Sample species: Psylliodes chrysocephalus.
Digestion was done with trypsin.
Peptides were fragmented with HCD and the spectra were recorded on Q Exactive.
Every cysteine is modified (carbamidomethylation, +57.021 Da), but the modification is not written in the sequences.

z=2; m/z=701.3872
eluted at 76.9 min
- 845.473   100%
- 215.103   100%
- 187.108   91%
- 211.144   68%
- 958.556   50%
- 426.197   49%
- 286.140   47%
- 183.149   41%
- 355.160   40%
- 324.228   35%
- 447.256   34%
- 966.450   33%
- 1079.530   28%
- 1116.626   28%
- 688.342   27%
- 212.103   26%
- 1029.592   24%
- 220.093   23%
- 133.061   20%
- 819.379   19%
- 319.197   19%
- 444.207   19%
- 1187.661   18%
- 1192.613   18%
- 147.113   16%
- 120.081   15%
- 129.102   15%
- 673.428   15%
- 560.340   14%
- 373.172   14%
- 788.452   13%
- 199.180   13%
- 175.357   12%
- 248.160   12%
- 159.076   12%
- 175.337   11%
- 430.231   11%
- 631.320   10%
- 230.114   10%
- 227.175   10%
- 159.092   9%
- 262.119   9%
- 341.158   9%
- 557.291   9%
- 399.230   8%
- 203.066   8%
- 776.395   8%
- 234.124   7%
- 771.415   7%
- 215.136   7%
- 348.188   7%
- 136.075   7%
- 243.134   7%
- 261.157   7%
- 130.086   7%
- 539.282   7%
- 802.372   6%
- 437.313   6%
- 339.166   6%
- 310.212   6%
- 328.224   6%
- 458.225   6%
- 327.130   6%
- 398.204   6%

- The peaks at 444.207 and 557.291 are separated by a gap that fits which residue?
  The step is 113.084; leucine or isoleucine (L/I) has residue mass 113.084 and matches it.

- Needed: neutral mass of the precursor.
  1400.760 Da; that is (m/z − 1.00728) times 2.

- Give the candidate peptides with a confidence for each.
  1. DVASALGDLIQATK | 90%

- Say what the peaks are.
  {"129.102": "y1-18", "130.086": "y1-17", "147.113": "y1", "159.076": "internal AS", "187.108": "a2", "199.180": "internal LI-28", "212.103": "internal ASA-18", "215.103": "b2", "227.175": "internal LI", "230.114": "internal ASA", "248.160": "y2", "286.140": "b3", "319.197": "y3", "355.160": "b4-18", "373.172": "b4", "426.197": "b5-18", "430.231": "y4-17", "444.207": "b5", "447.256": "y4", "539.282": "b6-18", "557.291": "b6", "560.340": "y5", "673.428": "y6", "788.452": "y7", "845.473": "y8", "958.556": "y9", "1029.592": "y10", "1116.626": "y11", "1187.661": "y12"}

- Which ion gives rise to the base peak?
  The identity of the m/z 845.473 peak is y8: the last 8 residues (GDLIQATK), charge 1+.

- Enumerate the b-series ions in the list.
  b2, b3, b4, b5 and b6.

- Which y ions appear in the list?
  y1, y2, y3, y4, y5, y6, y7, y8, y9, y10, y11 and y12.

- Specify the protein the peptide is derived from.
  Talin-2 (PSYICH_LOCUS14856, A0A9P0D632), residues 2104 to 2117.